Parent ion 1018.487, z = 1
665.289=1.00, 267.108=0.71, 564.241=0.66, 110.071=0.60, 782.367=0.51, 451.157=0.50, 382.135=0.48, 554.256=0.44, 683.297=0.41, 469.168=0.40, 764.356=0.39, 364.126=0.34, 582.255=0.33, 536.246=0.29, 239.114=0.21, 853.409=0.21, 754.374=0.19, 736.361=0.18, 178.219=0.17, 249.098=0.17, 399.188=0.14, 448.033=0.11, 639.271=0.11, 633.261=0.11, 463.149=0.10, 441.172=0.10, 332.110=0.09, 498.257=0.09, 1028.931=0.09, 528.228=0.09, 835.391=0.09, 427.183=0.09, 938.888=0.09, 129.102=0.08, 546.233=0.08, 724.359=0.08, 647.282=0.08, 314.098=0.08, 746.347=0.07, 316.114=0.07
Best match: HEDSITVAF (99%)
Molecular formula: C45H67N11O16; Intensity explained: 74%; Bond coverage: 7 of 8; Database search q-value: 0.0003; Protein match: Fragile X messenger ribonucleoprotein 1 (FMR1, Q06787); Protein positions: 24-32; Taxon: Homo sapiens; Measured neutral mass: 1017.480 Da; Order not shown by the fragments: H1-E2
Assigned peaks:
  267.108 b2
  382.135 b3
  469.168 b4
  582.255 b5
  683.297 b6
  782.367 b7
  853.409 b8
  451.157 b4-H2O
  564.241 b5-H2O
  665.289 b6-H2O
  764.356 b7-H2O
  835.391 b8-H2O
  239.114 a2
  441.172 a4
  554.256 a5
  754.374 a7
  314.098 internal EDS-H2O
  332.110 internal EDS
  110.071 imm H

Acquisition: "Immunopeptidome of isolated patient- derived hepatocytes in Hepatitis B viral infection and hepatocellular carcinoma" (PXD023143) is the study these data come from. In terms of species, the sample is from Homo sapiens. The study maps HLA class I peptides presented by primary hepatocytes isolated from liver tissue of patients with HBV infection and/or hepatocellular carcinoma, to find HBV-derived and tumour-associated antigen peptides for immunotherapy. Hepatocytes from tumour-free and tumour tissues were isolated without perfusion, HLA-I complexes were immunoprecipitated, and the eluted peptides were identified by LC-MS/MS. Recorded for this sample: extract: HLA-I bound peptides (immunoprecipitation). No protease digestion was performed before the peptides were measured. Data were collected with HCD fragmentation on Orbitrap Fusion Lumos.